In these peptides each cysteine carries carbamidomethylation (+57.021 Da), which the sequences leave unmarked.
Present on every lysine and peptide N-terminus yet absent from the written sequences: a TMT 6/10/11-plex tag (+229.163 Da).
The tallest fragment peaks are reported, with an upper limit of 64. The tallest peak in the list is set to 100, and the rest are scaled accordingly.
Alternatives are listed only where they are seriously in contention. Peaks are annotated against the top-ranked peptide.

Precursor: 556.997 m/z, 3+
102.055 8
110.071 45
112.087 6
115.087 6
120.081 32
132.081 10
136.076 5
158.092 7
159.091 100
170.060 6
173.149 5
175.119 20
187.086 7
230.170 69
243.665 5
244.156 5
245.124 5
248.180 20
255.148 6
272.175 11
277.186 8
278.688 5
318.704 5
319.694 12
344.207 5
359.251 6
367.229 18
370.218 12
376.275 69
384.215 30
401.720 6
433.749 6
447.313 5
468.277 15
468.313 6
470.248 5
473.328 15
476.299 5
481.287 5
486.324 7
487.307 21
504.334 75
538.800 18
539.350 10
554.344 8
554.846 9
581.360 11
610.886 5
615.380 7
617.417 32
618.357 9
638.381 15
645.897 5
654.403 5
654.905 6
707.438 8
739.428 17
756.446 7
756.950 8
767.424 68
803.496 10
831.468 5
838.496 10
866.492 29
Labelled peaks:
ion	m/z
immonium E	102.055
immonium H	110.071
immonium W	159.091
cleaved tag	230.170
y2-NH3++	244.156
b4++	319.694
y1-NH3+	359.251
b1+	367.229
y1+	376.275
b5++	384.215
b6++	433.749
b2+	468.277
y2-H2O+	486.324
y2-NH3+	487.307
y2+	504.334
b3+	581.360
y3+	617.417
b4+	638.381
a5+	739.428
b5+	767.424
y4+	803.496
a6+	838.496
b6+	866.492
Best candidate: HTLGEVWIQK
Posterior probability: 0.99
Bonds covered: 9 of 9
Source protein: 60S ribosomal export protein NMD3 (Nmd3, Q99L48)
Protein positions: 340-349

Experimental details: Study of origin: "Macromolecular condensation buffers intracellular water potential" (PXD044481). Biological source: Mus musculus. The protease used was trypsin. The fragmentation method was HCD, and the measurements were made on Q Exactive.